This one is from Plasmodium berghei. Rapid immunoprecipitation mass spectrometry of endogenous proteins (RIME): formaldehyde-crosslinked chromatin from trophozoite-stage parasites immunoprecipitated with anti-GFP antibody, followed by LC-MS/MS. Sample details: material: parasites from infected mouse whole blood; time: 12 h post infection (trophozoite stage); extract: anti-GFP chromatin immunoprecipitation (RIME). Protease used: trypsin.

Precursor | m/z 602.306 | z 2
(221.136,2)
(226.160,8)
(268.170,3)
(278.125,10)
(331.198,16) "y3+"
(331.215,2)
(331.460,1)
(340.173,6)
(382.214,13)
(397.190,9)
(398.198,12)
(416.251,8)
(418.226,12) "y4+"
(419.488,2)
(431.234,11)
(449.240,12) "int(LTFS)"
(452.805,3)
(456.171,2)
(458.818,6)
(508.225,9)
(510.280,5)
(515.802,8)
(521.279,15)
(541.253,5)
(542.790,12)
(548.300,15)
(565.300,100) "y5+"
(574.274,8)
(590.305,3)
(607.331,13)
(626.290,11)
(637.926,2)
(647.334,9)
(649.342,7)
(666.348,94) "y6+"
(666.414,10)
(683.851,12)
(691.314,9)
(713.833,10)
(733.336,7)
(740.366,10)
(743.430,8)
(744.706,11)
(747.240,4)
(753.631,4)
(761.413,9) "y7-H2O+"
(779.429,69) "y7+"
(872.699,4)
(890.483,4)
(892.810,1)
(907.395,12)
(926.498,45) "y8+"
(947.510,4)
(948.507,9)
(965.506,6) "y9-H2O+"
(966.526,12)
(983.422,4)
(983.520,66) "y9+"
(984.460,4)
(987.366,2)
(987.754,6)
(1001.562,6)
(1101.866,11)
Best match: GYGFLTFSSPK
P(correct): 99%
Formula: C58H82N12O16
Monoisotopic mass: 1202.5972 Da
Intensity explained: 53%
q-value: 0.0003
Organism: Plasmodium berghei
Residues whose order the peaks leave open: G1-Y2, S9-K11